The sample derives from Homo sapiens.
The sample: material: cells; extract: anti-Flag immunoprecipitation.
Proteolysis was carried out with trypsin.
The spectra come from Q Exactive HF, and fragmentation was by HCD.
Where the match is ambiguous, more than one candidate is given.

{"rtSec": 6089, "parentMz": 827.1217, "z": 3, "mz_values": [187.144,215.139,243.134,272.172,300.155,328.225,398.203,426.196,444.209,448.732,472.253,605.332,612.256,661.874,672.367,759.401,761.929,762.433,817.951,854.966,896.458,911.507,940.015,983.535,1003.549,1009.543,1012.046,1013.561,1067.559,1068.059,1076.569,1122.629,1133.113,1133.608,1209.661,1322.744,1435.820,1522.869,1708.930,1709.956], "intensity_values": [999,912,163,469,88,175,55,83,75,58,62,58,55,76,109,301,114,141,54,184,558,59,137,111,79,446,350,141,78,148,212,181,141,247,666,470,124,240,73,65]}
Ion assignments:
272.172,y2 +PR
472.253,y4 +AE
672.367,y6 +SL
759.401,y7 +S
896.458,y8 +H
448.732,y8++
1009.543,y9 +I
1122.629,y10 +I
1209.661,y11 +S
605.332,y11++
1322.744,y12 +I
661.874,y12++
1435.820,y13 +I
1522.869,y14 +S
761.929,y14++
1708.930,y15 +E[Carbamidomethyl]
854.966,y15++
911.507,y16++ +L
940.015,y17++ +G
983.535,y18++ +S
1012.046,y19++ +G
1076.569,y20++ +E
1133.113,y21++ +L
215.139,b2 +TL
328.225,b3 +L
1067.559,y20-H2O++
1068.059,y20-NH3++
187.144,a2
243.134,int. LE
300.155,int. LE[Carbamidomethyl]
444.209,int. SGLE[Carbamidomethyl]
762.433,y14++ iso1
1133.608,y21++ iso1
Candidates, best first:
1. TLLEGSGLE[Carbamidomethyl]SIISIIHSSLAEPR	0.90
PTMs: carbamidomethylation on E9
Theoretical neutral mass: 2478.3330 Da
Precursor mass error: +4.2 ppm
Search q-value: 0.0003
Source protein: Fatty acid synthase (FASN, P49327)
Species: Homo sapiens
Observed mass: 2478.343 Da